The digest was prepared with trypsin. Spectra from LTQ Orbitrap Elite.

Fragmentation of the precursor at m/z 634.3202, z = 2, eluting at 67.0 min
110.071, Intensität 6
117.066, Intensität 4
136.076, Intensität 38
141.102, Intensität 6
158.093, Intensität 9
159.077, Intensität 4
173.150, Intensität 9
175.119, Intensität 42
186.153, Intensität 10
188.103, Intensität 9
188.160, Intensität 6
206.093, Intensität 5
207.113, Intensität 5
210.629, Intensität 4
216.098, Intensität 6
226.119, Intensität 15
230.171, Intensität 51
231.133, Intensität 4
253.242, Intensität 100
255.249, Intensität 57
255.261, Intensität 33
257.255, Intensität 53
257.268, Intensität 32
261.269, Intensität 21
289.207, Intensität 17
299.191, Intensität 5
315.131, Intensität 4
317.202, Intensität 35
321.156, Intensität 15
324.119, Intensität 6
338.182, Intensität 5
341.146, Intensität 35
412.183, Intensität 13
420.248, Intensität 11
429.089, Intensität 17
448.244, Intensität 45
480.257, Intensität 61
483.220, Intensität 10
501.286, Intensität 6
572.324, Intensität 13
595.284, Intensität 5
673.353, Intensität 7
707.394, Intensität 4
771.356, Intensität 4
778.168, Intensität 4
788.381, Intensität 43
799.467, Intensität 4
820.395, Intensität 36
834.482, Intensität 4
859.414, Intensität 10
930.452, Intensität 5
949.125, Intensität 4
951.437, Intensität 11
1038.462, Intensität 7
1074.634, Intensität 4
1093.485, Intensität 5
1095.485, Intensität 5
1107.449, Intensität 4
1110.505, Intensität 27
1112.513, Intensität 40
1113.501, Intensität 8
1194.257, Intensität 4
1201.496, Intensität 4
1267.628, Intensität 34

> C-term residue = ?
The residue is arginine (R).

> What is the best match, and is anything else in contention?
(+229.16)-SMPQDAAYR [99%]

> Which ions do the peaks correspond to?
{"480.257": "y4", "230.171": "cleaved tag", "448.244": "b2", "788.381": "b5", "175.119": "y1", "136.076": "Y immonium", "820.395": "y7", "341.146": "internal-PQD", "317.202": "b1", "1267.628": "prec", "289.207": "a1", "321.156": "y2-NH3", "412.183": "internal-PQDA", "420.248": "a2", "951.437": "y8", "483.220": "internal-PQDAA", "859.414": "b6", "158.093": "y1-NH3", "673.353": "b4", "595.284": "y5", "930.452": "b7", "338.182": "y2", "315.131": "internal-QDA", "771.356": "b5-NH3"}

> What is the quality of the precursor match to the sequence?
Using the theoretical m/z of 634.3188, one obtains an error of +2.3 ppm.

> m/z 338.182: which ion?
At m/z 338.182 the ion is y2, which denotes the last 2 residues (YR), charge 1+.

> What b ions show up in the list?
b1, b2, b4, b5, b6 and b7.

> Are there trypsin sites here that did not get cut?
Zero.